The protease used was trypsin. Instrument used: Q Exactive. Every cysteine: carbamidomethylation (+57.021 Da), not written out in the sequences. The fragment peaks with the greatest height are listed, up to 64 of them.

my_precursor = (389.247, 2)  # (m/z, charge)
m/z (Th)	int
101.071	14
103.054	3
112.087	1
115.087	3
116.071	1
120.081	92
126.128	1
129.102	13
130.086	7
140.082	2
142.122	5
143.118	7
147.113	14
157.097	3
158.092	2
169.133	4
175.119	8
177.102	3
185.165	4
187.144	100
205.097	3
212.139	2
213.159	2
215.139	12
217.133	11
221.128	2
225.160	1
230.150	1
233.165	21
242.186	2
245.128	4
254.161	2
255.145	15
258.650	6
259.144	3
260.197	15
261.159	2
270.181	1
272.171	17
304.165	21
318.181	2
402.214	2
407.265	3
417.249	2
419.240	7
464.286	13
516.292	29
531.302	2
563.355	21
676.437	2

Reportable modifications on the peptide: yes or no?
Negative.

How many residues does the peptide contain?
The peptide has 7 residues.

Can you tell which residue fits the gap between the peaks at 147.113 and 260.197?
They sit 113.084 apart, and that matches leucine or isoleucine (L/I) (residue mass 113.084).

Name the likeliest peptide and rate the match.
TLVGFLK
Confidence: 99%

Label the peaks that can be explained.
147.113 y(1)
260.197 y(2)
407.265 y(3)
464.286 y(4)
563.355 y(5)
676.437 y(6)
215.139 b(2)
129.102 y(1)-H2O
130.086 y(1)-NH3
242.186 y(2)-H2O
187.144 a(2)
157.097 int. VG
177.102 int. GF-CO
185.165 int. LV-CO
205.097 int. GF
213.159 int. LV
233.165 int. FL-CO
261.159 int. FL
270.181 int. LVG
304.165 int. VGF
318.181 int. GFL
417.249 int. LVGF
120.081 imm F

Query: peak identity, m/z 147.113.
m/z 147.113 corresponds to y(1), i.e. the last residue (K), charge 1+.